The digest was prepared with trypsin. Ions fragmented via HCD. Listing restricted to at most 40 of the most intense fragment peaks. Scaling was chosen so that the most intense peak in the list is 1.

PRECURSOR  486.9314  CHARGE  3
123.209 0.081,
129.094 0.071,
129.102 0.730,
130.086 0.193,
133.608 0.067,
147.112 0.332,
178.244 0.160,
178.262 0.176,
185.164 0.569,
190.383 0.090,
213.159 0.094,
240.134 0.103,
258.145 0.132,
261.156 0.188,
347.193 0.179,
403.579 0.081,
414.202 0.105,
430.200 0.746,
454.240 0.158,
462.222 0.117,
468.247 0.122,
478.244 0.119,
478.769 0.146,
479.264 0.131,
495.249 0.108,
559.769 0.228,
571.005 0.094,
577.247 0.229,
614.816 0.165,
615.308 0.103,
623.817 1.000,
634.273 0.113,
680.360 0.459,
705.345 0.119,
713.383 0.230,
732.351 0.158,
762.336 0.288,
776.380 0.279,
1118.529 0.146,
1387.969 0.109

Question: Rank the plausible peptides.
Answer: VLKENVAKDDAEK
Posterior probability: 99%

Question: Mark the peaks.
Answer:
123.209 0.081 unknown,
129.094 0.071 unknown,
129.102 0.730 y1-H2O,
130.086 0.193 y1-NH3,
133.608 0.067 unknown,
147.112 0.332 y1,
178.244 0.160 unknown,
178.262 0.176 unknown,
185.164 0.569 a2,
190.383 0.090 unknown,
213.159 0.094 b2,
240.134 0.103 unknown,
258.145 0.132 y2-H2O,
261.156 0.188 unknown,
347.193 0.179 y3,
403.579 0.081 unknown,
414.202 0.105 int ENVA,
430.200 0.746 unknown,
454.240 0.158 unknown,
462.222 0.117 y4,
468.247 0.122 unknown,
478.244 0.119 unknown,
478.769 0.146 unknown,
479.264 0.131 unknown,
495.249 0.108 y9²⁺,
559.769 0.228 y10²⁺,
571.005 0.094 unknown,
577.247 0.229 y5,
614.816 0.165 y11-H2O²⁺,
615.308 0.103 y11-NH3²⁺,
623.817 1.000 y11²⁺,
634.273 0.113 unknown,
680.360 0.459 y12²⁺,
705.345 0.119 y6,
713.383 0.230 unknown,
732.351 0.158 unknown,
762.336 0.288 unknown,
776.380 0.279 y7,
1118.529 0.146 y10,
1387.969 0.109 unknown